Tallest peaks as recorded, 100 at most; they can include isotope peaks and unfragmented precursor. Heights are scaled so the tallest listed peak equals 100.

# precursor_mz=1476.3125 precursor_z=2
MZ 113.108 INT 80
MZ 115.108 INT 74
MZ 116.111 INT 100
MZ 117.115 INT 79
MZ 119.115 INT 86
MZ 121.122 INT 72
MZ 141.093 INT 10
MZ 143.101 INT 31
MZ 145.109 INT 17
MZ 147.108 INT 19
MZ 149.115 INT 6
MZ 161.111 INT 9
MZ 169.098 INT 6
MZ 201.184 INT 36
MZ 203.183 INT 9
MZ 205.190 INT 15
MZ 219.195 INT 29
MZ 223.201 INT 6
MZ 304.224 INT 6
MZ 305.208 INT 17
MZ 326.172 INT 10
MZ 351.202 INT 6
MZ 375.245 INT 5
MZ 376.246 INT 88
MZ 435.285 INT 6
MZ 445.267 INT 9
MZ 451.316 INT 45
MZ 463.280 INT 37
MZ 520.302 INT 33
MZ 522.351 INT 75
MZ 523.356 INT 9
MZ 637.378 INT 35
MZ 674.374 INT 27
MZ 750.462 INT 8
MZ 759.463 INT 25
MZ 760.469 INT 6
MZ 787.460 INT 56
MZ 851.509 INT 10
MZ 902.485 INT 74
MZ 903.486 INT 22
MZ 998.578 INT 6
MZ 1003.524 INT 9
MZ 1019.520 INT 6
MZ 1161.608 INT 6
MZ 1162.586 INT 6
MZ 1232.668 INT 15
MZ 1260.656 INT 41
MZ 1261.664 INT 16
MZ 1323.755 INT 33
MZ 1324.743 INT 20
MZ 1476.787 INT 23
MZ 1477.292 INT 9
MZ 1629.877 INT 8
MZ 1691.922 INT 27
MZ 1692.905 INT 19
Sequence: (itraq8)-ASGPGLN(deam)TTGVPASLPVEFTIDAK(itraq8) (high)
PTMs: an iTRAQ 8-plex tag on the N-terminus, deamidation on N7 and an iTRAQ 8-plex tag on K24; Calculated mass: 2950.6113 Da; Matched intensity: 78%; Bond coverage: 16 of 23; Stretches of unproven order: P4-G5, T9-G10, P12-L15, P16-E18
What each peak is: y1 451.316, y2 522.351, y3 637.378, y4 750.462, y5 851.509, y6 998.578, y9 1323.755, b1 376.246, b2 463.280, b3 520.302, b5 674.374, b6 787.460, b7 902.485, b8 1003.524, b10 1161.608, b11 1260.656, b2-H2O 445.267, a2 435.285, a6 759.463, a11 1232.668, int. PA 169.098, int. PVE 326.172, tag reporter 113.108, tag reporter 115.108, tag reporter 116.111, tag reporter 117.115, tag reporter 119.115, tag reporter 121.122, y2 iso1 523.356, a6 iso1 760.469, b7 iso1 903.486, b11 iso1 1261.664

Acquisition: The digest was prepared with trypsin. Instrument for these spectra: Q Exactive.